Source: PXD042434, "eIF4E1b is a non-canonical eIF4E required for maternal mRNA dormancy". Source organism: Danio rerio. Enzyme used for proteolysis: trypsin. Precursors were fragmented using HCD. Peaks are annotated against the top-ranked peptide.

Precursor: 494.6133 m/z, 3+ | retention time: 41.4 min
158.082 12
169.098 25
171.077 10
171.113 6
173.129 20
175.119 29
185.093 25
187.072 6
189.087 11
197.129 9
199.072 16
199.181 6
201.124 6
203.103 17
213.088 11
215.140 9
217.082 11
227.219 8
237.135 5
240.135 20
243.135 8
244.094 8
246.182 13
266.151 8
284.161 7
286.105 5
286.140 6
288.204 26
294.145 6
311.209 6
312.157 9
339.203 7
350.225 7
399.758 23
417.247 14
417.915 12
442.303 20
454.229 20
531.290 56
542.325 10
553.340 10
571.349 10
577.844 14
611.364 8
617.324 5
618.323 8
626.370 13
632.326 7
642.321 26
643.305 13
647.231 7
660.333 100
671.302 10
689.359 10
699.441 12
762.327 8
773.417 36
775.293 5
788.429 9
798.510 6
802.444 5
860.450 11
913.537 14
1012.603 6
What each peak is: 246.182 y2+ | 173.129 y3++ | 442.303 y4+ | 571.349 y5+ | 699.441 y6+ | 350.225 y6++ | 798.510 y7+ | 399.758 y7++ | 913.537 y8+ | 1012.603 y9+ | 542.325 y10++ | 577.844 y11++ | 626.370 y12++ | 417.915 y12+++ | 553.340 y5-H2O+ | 213.088 b2-H2O+ | 203.103 a2+ | 240.135 internal-PAA | 286.140 internal-AVD | 339.203 internal-PAAV | 454.229 internal-PAAVD
Best hit: ETPAAVDVKEPVVK
Reliability: high, 99%
Other possibilities: nothing close
Modified residues: none
Elemental formula: C66H112N16O22
Calculated mass: 1480.8137 Da
Precursor mass error: +2.9 ppm
Backbone bonds with an ion: 11 of 13
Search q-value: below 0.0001
Source protein: Eukaryotic translation initiation factor 4 gamma 1-like isoform X1 (eif4g1b, A0AC58HE06)
Observed mass: 1480.818 Da
Residues the ladder does not order: E1-T2, V13-K14
Probably co-isolated: ESIENEIR/2 at m/z 495.25, with 175.119 y1+ | 217.082 b2+ | 288.204 y2+ | 417.247 y3+ | 531.290 y4+ | 660.333 y5+ | 773.417 y6+ | 860.450 y7+